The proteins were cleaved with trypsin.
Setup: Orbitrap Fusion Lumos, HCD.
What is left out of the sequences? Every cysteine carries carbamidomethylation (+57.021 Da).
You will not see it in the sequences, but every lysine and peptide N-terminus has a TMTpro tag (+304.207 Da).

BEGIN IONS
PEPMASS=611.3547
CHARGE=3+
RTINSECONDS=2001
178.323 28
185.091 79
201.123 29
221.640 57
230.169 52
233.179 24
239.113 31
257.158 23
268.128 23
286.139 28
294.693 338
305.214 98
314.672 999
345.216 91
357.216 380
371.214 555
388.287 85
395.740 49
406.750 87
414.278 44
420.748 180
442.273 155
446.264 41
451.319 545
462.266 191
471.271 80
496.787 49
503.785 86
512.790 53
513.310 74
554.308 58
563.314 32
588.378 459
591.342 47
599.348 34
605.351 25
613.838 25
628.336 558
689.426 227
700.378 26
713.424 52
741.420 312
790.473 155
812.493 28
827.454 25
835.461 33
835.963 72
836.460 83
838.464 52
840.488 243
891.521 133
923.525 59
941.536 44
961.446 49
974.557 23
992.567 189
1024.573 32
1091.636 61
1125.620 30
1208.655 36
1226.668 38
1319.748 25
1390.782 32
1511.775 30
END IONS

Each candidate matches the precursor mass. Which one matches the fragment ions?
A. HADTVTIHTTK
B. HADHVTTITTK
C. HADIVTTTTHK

Best fit: C

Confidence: confident
Assignments:
internal-VT 201.123
b1++ 221.640
internal-TH 239.113
b2++ 257.158
y2++ 294.693
intact tag 305.214
b3++ 314.672
y3++ 345.216
b4++ 371.214
y4++ 395.740
a1 414.278
b5++ 420.748
b1 442.273
y5++ 446.264
y1 451.319
b6-H2O++ 462.266
b6++ 471.271
y6++ 496.787
b7-H2O++ 512.790
b2 513.310
b8-H2O++ 563.314
y2 588.378
precursor-H2O+++ 605.351
b9-H2O++ 613.838
b3 628.336
y3 689.426
a4 713.424
b4 741.420
y4 790.473
a5 812.493
b5 840.488
y5 891.521
b6-H2O 923.525
b6 941.536
y6-H2O 974.557
y6 992.567
b7-H2O 1024.573
y7 1091.636
b8-H2O 1125.620
b9-H2O 1226.668
y9 1319.748
y10 1390.782